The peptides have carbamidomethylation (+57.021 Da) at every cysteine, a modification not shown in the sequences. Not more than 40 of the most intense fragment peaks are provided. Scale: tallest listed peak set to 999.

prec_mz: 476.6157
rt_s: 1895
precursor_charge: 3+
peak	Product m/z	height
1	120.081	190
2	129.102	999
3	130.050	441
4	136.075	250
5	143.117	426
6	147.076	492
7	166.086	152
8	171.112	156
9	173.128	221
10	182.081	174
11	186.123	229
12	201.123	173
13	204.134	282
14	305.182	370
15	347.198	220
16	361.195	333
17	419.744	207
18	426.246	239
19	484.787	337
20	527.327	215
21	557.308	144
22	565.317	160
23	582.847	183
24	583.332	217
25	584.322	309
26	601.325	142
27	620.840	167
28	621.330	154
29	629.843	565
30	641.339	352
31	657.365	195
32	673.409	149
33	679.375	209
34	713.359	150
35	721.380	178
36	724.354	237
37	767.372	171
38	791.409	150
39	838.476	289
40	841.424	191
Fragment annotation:
mz,ion
147.08,y1 +Q
347.20,y3 +TV
484.79,b8^2
130.05,y1-NH3
582.85,b10-H2O^2
583.33,b10-NH3^2
Plausible peptides:
1) KLTQRQVNITVQ (0.85)
Mass error: -0.2 ppm
Matched intensity: 18%
Bond coverage: 3 of 11
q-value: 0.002
Source protein: Very-long-chain (3R)-3-hydroxyacyl-CoA dehydratase 3 (HACD3, Q9P035)
Protein positions: 72-83
Protein's organism: Homo sapiens
Precursor neutral mass: 1426.825 Da
Peptide ends: one end was not made by the enzyme
Stretches of unproven order: K1-N8, T10-V11

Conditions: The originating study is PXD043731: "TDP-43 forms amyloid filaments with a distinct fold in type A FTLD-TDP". Taxonomy: Homo sapiens. The protein sample was treated with chymotrypsin for digestion. Precursors were fragmented using HCD; instrument: Orbitrap Eclipse.